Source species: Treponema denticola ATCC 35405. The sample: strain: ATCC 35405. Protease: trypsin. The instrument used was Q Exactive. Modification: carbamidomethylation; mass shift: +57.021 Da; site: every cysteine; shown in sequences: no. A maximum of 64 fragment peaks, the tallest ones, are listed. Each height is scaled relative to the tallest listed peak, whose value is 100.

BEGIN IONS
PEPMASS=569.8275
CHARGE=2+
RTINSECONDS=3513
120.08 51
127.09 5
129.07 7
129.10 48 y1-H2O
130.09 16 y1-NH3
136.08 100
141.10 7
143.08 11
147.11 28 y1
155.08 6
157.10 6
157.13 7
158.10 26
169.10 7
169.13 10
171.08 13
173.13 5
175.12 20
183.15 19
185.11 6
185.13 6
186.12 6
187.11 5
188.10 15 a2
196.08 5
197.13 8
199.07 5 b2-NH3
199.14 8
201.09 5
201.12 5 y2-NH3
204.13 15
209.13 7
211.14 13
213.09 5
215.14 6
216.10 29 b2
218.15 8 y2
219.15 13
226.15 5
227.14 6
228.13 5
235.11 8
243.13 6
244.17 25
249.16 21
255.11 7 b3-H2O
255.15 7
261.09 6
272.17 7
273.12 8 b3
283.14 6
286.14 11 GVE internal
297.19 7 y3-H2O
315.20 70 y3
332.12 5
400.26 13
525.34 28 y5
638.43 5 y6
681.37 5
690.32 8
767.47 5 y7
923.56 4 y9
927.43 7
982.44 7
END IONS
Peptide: NTGVEIPLPAK [0.99]
Modifications: none | Intensity explained: 35% | Cleavages seen: 8 of 10 | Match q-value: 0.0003 | Protein: Dipeptidase (TDE_2584, Q73K33) | Protein positions: 62-72 | Order not shown by the fragments: N1-T2, P7-L8